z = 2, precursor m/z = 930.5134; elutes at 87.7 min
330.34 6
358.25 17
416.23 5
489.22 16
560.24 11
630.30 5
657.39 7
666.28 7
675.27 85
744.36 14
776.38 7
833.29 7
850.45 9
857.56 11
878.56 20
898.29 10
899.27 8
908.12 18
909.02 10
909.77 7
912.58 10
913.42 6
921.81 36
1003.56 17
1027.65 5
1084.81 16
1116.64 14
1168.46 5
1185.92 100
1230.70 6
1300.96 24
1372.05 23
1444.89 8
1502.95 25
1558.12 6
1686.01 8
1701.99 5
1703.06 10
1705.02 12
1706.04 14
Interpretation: [+229.1629]-QMADTGK[+42.0106]LNTLLQR, 99%
Modifications: a TMT 6/10/11-plex tag on the N-terminus and acetylation on K7
Theoretical neutral mass: 1859.0138 Da
Precursor mass error: -0.8 ppm
Bonds covered: 12 of 13
Neutral mass: 1859.012 Da
Order not shown by the fragments: T10-L11
Peak labels: 1185.92 y10 | 675.27 b4 | 921.81 parent-18^2 | 1502.95 y13 | 1300.96 y11 | 1372.05 y12 | 358.25 b1 | 1003.56 b7 | 489.22 b2 | 1084.81 y9 | 1116.64 b8 | 744.36 y6 | 857.56 y7 | 560.24 b3 | 1686.01 b13 | 1444.89 b11 | 776.38 b5 | 657.39 b4-18 | 833.29 b6 | 330.34 a1 | 1230.70 b9 | 1558.12 b12 | 416.23 y3 | 1027.65 y8 | 630.30 y5

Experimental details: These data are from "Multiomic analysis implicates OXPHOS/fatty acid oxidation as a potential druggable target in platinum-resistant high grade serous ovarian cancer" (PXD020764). Organism of origin: Homo sapiens. Experimental condition: material: cells; health: high grade serous ovarian cancer; extract: acetyl-lysine peptide enrichment (acetylome); multiplexed conditions: cell line pairs (platinum-sensitive and resistant), carboplatin 8 h, 24 h or vehicle, plus bridge channel. Enzymatic digestion was performed using trypsin. Acquisition details: instrument Orbitrap Fusion, fragmentation CID. Expect fragment mass errors of up to 0.5 m/z.